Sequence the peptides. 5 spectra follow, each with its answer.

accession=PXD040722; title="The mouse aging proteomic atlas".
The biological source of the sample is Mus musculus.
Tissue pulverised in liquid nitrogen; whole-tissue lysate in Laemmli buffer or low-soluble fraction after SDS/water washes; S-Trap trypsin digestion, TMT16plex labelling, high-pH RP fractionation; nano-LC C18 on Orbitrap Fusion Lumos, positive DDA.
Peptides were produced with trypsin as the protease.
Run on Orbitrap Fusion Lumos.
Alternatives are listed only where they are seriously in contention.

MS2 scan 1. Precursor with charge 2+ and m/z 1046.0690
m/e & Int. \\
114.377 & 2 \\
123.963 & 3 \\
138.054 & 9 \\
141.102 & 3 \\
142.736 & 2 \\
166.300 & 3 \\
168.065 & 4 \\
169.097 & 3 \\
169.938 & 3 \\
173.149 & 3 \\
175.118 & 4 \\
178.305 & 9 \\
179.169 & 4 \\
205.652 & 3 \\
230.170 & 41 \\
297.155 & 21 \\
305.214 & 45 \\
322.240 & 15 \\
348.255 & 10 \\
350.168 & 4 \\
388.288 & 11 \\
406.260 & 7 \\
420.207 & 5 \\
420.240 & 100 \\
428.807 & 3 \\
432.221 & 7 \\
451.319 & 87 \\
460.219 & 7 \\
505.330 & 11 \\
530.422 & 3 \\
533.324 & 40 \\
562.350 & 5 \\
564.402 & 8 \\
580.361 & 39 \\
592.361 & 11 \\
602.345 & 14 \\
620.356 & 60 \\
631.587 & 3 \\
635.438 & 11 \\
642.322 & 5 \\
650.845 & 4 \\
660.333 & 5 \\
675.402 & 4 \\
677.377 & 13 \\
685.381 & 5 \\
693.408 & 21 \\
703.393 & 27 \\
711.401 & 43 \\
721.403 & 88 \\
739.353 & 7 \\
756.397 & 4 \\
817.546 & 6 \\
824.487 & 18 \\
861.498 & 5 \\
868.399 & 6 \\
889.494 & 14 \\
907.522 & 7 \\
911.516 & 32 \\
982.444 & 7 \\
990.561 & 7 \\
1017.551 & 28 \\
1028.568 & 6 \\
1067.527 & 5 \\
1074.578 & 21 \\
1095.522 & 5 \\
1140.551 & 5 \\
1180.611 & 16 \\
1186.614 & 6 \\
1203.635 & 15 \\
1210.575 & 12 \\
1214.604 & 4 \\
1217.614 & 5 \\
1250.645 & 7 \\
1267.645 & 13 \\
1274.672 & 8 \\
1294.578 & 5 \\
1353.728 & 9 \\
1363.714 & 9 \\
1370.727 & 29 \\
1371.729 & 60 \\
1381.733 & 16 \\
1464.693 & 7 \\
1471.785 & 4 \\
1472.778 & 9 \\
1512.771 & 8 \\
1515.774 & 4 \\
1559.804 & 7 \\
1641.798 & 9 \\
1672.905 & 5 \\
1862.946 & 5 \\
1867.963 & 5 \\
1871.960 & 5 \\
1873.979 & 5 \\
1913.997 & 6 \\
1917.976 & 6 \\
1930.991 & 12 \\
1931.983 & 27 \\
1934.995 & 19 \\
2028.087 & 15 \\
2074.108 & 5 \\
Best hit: [TMTpro]-DLSTPAQYSLMEK[TMTpro] (almost certain)
Formula: C80[13C]14H153N17[15N]4O29S
Theoretical neutral mass: 2090.1215 Da
Cleavages seen: 11 of 12
Peaks accounted for: 141.10 = PA-CO internal, 169.10 = PA internal, 297.16 = PAQ internal, 305.21 = cleaved tag, 420.24 = b1, 451.32 = y1, 460.22 = PAQY internal, 505.33 = a2, 533.32 = b2, 562.35 = y2-H2O, 580.36 = y2, 592.36 = a3, 602.35 = b3-H2O, 620.36 = b3, 660.33 = PAQYSL internal, 693.41 = a4, 703.39 = b4-H2O, 711.40 = y3, 721.40 = b4, 824.49 = y4, 861.50 = a6, 889.49 = b6, 911.52 = y5, 1017.55 = b7, 1074.58 = y6, 1180.61 = b8, 1267.65 = b9, 1363.71 = b10-NH3, 1370.73 = y9, 1471.79 = y10

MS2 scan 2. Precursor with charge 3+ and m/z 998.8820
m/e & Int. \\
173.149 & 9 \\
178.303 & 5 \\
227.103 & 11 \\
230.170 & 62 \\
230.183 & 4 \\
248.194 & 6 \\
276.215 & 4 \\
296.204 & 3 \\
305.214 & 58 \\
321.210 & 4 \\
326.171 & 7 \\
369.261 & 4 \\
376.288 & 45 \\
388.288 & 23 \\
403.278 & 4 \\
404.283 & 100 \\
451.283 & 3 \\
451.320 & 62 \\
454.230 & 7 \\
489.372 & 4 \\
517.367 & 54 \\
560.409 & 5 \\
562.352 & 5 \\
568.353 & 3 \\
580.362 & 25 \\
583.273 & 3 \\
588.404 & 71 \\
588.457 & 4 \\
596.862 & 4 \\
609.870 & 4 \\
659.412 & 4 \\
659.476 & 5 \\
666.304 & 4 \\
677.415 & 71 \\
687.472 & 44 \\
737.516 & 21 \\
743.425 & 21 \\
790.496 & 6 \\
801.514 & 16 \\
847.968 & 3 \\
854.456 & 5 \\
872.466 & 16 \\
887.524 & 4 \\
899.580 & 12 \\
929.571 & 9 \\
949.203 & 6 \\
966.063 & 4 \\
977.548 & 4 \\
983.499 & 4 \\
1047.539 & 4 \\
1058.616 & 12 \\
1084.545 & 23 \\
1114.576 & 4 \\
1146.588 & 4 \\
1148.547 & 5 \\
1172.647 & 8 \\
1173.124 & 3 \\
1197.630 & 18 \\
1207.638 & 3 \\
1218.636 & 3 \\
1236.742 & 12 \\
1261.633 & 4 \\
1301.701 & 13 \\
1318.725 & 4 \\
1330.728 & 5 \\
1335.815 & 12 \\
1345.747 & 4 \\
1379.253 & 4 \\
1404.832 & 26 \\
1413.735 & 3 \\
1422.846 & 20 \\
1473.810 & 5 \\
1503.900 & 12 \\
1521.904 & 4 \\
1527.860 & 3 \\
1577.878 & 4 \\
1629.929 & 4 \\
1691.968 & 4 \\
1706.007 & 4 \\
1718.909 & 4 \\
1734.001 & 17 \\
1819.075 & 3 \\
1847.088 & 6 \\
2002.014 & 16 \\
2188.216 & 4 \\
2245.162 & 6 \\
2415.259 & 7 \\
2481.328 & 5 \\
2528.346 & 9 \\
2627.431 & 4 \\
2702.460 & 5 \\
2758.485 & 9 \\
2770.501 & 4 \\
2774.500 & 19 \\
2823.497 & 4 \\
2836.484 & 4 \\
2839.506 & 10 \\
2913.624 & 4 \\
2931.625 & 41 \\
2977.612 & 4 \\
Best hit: [TMTpro]-VLAVNQENEK[TMTpro]LM[Oxidation]EEYEK[TMTpro] (almost certain)
Formula: C113[13C]21H219N25[15N]6O42S
Theoretical neutral mass: 2993.6201 Da
Cleavages seen: 14 of 16
Taxon: Mus musculus
Peaks accounted for: 305.21 = cleaved tag, 376.29 = a1, 404.28 = b1, 451.32 = y1, 489.37 = a2, 517.37 = b2, 560.41 = a3, 562.35 = y2-H2O, 580.36 = y2, 588.40 = b3, 659.48 = a4, 687.47 = b4, 743.43 = y3, 801.51 = b5, 854.46 = y4-H2O, 872.47 = y4, 929.57 = b6, 977.55 = prec-CH4SO^3, 983.50 = y5-H2O, 1058.62 = b7, 1084.55 = y6-CH4SO, 1148.55 = y6, 1197.63 = y7-CH4SO, 1261.63 = y7, 1301.70 = b9, 1629.93 = y8-CH4SO, 1706.01 = a10, 1734.00 = b10, 1847.09 = b11, 2188.22 = b14-CH4SO, 2415.26 = b15

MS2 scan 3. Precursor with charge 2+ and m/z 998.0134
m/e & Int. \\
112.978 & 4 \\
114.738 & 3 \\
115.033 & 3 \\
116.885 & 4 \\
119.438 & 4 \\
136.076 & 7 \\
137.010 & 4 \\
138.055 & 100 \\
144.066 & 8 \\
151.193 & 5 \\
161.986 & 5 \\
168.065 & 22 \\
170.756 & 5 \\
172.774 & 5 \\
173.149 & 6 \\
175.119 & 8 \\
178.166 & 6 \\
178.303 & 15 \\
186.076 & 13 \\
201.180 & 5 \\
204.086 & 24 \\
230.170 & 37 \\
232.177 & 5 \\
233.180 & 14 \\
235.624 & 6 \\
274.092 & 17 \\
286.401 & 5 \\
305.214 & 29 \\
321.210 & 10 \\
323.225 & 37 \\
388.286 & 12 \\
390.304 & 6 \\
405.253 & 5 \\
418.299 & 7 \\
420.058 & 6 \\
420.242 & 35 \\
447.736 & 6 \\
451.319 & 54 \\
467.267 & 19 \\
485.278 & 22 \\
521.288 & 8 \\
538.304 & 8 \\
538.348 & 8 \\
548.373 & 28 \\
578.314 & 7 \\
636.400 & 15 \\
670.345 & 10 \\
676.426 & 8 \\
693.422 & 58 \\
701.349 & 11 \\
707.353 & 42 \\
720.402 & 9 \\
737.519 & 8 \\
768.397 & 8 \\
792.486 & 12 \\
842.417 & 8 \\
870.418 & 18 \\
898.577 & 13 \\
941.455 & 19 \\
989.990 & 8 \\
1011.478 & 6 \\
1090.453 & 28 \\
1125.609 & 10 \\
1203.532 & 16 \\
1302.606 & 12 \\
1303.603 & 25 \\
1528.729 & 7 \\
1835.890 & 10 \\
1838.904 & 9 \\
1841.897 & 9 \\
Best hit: [+304.2071]-DTGEYAC[+45.9877]LVGGQK[+304.2071] (highly likely)
Taxon: Mus musculus
Peaks accounted for: 136.08 = immonium Y, 305.21 = cleaved tag, 420.24 = b1, 451.32 = y1, 521.29 = b2, 578.31 = b3, 636.40 = y3, 693.42 = y4, 707.35 = b4, 792.49 = y5, 842.42 = a5, 870.42 = b5, 941.46 = b6, 1090.45 = b7, 1125.61 = y8, 1203.53 = b8, 1302.61 = b9

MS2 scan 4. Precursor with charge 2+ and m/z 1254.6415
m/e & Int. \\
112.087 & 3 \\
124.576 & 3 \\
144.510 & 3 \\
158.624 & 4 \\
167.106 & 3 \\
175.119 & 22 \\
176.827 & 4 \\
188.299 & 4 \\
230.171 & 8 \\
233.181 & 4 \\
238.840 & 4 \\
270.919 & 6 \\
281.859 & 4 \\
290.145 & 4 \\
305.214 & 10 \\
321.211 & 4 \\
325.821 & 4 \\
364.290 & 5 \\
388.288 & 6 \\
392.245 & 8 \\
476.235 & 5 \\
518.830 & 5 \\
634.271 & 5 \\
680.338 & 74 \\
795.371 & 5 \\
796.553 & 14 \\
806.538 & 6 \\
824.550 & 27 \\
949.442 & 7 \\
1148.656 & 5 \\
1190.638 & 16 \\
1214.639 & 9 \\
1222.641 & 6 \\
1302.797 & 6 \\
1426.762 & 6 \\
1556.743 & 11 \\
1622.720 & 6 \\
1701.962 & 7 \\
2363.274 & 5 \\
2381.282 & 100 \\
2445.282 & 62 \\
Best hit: [TMTpro]-SK[TMTpro]PGAAM[Oxidation]VEM[Oxidation]ADGYAVDR (highly likely)
Formula: C94[13C]14H176N24[15N]4O35S2
Theoretical neutral mass: 2507.2645 Da
Cleavages seen: 6 of 17
Taxon: Mus musculus
Peaks accounted for: 112.09 = immonium R-NH3, 175.12 = y1, 290.15 = y2, 305.21 = cleaved tag, 392.25 = b1, 680.34 = y6, 795.37 = y7, 796.55 = a2, 806.54 = b2-H2O, 824.55 = b2, 949.44 = y9-CH4SO, 1222.64 = prec-CH4SO^2, 1302.80 = b8-CH4SO

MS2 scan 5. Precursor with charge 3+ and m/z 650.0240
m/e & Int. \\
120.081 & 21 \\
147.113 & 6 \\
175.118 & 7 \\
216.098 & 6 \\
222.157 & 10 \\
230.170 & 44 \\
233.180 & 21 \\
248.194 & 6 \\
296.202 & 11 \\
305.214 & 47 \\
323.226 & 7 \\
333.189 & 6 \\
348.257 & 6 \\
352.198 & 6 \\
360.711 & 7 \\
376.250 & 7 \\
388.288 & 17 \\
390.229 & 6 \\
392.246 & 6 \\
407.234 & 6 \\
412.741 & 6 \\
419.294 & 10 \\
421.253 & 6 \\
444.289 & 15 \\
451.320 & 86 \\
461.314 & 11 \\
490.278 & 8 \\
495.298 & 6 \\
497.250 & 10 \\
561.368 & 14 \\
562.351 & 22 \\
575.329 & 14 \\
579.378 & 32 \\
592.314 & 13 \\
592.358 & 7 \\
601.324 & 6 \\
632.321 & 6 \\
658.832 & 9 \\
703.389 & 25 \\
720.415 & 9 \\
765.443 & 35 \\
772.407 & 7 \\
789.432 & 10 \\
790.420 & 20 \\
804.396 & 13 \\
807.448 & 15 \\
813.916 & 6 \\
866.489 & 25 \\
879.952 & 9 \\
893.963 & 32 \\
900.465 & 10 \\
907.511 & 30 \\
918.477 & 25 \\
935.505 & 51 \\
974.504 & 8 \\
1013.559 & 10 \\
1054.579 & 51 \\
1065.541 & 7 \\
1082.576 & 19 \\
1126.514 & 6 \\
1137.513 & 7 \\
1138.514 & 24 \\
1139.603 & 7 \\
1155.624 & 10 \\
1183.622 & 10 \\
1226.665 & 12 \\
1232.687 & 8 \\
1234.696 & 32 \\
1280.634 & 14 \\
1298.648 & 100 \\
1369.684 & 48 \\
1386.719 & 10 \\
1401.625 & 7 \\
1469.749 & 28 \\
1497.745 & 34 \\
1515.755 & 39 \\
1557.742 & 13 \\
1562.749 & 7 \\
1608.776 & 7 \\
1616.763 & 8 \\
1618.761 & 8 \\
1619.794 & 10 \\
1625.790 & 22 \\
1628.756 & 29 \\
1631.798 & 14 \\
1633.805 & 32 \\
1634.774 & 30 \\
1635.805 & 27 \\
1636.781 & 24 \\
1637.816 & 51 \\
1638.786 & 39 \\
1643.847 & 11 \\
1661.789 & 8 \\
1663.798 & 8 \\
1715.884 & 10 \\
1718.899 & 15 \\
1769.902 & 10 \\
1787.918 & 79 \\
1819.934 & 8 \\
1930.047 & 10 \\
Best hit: [TMTpro]-RMQSQFTDAQK[TMTpro] (almost certain)
Formula: C71[13C]14H140N20[15N]4O25S
Theoretical neutral mass: 1947.0493 Da
Cleavages seen: 10 of 10
Taxon: Mus musculus
Peaks accounted for: 120.08 = immonium F, 305.21 = cleaved tag, 352.20 = b3-NH3^2, 360.71 = b3^2, 451.32 = y1, 461.31 = b1, 561.37 = y2-H2O, 562.35 = y2-NH3, 575.33 = b2-NH3, 579.38 = y2, 592.31 = b7^2, 592.36 = b2, 703.39 = b3-NH3, 720.42 = b3, 765.44 = y4, 789.43 = b4-H2O, 790.42 = b4-NH3, 807.45 = b4, 866.49 = y5, 907.51 = a5, 918.48 = b5-NH3, 935.51 = b5, 1013.56 = y6, 1054.58 = a6, 1065.54 = b6-NH3, 1082.58 = b6, 1155.62 = a7, 1183.62 = b7, 1280.63 = b8-H2O, 1298.65 = b8, 1369.68 = b9, 1469.75 = y10-H2O, 1497.75 = b10